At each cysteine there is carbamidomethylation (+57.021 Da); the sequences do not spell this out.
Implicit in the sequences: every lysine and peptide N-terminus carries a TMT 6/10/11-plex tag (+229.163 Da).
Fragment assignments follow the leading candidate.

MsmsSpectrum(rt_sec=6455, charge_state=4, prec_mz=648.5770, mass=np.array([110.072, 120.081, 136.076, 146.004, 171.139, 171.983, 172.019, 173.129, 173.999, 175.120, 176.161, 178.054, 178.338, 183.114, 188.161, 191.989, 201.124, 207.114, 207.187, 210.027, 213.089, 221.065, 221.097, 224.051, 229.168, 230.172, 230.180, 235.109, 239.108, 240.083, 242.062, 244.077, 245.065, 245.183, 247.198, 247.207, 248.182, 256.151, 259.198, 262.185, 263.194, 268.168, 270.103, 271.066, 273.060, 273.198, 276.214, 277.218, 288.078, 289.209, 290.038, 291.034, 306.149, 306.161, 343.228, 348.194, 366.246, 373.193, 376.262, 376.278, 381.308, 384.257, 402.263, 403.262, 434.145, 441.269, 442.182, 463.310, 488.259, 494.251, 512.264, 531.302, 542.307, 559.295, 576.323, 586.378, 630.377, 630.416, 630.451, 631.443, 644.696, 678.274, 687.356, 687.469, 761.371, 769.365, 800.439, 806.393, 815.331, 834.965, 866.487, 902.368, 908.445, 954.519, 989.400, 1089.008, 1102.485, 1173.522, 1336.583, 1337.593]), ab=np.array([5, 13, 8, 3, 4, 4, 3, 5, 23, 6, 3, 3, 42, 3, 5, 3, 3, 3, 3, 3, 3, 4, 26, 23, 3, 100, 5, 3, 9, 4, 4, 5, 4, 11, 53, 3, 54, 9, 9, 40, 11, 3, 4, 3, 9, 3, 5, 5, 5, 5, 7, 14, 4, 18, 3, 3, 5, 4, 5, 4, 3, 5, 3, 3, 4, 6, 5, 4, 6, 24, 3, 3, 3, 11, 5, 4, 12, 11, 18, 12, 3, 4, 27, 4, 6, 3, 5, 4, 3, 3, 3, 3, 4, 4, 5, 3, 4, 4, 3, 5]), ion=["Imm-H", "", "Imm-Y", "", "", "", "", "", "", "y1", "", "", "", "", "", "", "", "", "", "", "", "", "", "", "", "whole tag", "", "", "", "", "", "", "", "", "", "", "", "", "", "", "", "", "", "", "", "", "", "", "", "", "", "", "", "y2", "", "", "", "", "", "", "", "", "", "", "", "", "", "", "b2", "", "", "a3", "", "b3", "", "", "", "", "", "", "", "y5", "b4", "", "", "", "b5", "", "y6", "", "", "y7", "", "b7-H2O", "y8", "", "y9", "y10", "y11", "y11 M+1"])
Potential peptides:
1. EEAQLATVLAYALSSHCPDMR, high, 90%
Elemental formula: C108[13C]4H180N29[15N]O36S2
Calculated mass: 2590.2722 Da
Precursor error: +2.6 ppm
Intensity explained: 25%
Protein: Beta-1,4-glucuronyltransferase 1 (B4GAT1, O43505)
Organism: Homo sapiens
Precursor neutral mass: 2590.279 Da

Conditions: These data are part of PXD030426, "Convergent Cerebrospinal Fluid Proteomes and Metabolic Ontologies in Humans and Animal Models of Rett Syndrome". The study's record names Homo sapiens and Rattus norvegicus. The sample was digested using trypsin. These are HCD spectra acquired on Orbitrap Fusion Lumos.